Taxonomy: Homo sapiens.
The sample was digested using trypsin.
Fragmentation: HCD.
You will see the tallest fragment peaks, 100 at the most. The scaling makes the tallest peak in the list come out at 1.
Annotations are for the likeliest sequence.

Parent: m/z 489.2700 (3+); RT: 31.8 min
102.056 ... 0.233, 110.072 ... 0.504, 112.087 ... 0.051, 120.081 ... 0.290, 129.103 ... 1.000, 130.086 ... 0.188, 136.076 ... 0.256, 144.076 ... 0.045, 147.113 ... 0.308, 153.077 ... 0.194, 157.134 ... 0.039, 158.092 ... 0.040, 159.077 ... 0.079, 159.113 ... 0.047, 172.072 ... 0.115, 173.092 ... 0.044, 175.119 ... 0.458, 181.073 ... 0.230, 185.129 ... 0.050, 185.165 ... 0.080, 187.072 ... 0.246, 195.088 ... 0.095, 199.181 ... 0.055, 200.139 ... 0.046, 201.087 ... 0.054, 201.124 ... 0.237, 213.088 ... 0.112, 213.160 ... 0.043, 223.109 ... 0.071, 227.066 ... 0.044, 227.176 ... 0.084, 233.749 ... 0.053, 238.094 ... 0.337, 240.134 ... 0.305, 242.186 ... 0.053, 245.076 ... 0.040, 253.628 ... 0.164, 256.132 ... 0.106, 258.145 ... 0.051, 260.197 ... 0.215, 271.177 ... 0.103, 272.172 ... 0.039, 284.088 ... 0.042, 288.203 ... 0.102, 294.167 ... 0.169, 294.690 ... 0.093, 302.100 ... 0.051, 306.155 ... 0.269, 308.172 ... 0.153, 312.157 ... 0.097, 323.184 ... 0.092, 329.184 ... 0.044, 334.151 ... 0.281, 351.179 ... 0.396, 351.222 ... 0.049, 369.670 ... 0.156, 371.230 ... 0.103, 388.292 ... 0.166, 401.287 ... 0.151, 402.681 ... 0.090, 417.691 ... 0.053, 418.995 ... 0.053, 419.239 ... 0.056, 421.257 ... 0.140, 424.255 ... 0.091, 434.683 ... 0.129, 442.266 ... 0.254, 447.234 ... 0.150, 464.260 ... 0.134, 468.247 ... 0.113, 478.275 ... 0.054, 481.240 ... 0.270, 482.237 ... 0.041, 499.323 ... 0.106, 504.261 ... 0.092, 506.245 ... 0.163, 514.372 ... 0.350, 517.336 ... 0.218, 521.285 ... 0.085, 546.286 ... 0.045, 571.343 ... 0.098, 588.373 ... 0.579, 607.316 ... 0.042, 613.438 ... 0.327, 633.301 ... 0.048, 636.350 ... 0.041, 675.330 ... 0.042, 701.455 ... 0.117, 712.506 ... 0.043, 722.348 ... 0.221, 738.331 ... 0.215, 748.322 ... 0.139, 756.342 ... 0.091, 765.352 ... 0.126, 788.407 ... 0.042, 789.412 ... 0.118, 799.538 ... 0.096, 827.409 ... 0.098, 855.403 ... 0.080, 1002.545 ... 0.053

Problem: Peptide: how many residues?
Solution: The peptide has 13 residues.

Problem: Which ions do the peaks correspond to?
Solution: 147.113 -> y1 +K | 260.197 -> y2 +L | 388.292 -> y3 +K | 517.336 -> y4 +E | 588.373 -> y5 +A | 294.690 -> y5^2 | 701.455 -> y6 +L | 1002.545 -> y9 +GED | 181.073 -> b1 +(carb)-H | 238.094 -> b2 +G | 351.179 -> b3 +L | 464.260 -> b4 +I | 521.285 -> b5 +G | 765.352 -> b7 +ED | 129.103 -> y1-H2O | 130.086 -> y1-NH3 | 242.186 -> y2-H2O | 499.323 -> y4-H2O | 571.343 -> y5-NH3 | 153.077 -> a1 | 323.184 -> a3 | 284.088 -> internal GED-H2O | 302.100 -> internal GED | 329.184 -> internal AEK | 371.230 -> internal EKL | 442.266 -> internal LAEK | 102.056 -> immonium E | 110.072 -> immonium H

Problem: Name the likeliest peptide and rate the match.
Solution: (carb)-HGLIGEDLAEKLK
ID confidence: almost certain

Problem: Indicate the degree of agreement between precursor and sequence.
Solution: The computed m/z is 489.2718; the error is therefore -3.7 ppm.

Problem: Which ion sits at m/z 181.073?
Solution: At m/z 181.073: b1, corresponding to the first residue (H), charge 1+.

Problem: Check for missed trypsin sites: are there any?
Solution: The enzyme failed to cut after K11, giving a count of 1.